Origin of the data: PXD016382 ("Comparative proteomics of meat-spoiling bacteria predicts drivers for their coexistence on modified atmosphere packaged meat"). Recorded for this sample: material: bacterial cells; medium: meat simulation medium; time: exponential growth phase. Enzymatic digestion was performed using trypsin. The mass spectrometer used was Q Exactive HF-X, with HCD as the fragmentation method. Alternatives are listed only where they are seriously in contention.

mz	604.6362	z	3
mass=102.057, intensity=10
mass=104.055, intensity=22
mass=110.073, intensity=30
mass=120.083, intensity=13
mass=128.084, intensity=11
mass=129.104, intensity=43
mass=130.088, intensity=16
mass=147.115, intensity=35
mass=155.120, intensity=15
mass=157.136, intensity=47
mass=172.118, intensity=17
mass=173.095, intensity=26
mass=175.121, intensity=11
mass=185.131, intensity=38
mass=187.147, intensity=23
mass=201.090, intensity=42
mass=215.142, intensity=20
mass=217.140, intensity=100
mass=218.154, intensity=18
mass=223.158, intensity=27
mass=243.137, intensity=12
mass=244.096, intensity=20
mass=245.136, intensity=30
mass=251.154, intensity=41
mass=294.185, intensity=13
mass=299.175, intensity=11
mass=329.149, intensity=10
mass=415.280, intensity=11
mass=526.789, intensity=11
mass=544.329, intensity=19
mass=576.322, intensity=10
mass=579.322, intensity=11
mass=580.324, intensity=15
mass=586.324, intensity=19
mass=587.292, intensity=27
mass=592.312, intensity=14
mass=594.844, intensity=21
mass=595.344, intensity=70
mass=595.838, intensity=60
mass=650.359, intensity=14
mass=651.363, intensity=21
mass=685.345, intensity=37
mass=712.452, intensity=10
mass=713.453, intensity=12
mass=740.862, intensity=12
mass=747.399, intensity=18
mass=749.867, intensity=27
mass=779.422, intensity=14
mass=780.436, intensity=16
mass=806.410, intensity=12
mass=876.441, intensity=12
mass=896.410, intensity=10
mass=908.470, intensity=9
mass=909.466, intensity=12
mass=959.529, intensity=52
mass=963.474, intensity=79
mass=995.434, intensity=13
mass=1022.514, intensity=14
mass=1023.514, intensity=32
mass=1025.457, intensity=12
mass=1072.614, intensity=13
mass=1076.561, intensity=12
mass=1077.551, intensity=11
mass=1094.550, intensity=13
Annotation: 175.121 y1 +R | 544.329 y5 | 526.789 y10 2+ | 592.312 y11 2+ +M | 685.345 y13 2+ +GE | 749.867 y14 2+ +E | 806.410 y15 2+ +I | 201.090 b2 +AE | 740.862 y14-H2O 2+ | 173.095 a2 | 102.057 Imm-E | 104.055 Imm-M | 110.073 Imm-H
Suggested sequence: AEIEGEMGQSHVGLQAR
Chance of being right: 0.99
Bonds covered: 7 of 16; Protein: Protein RecA (recA, A0AAW9JZW8); Order taken from the database: A1-E2, G5-E6, G8-V12, G13-A16
Another precursor seems to contribute: MLSESEISSPK [z=2] - 147.115 y1 | 245.136 b2 | 747.399 y7 | 876.441 y8 | 963.474 y9 | 1076.561 y10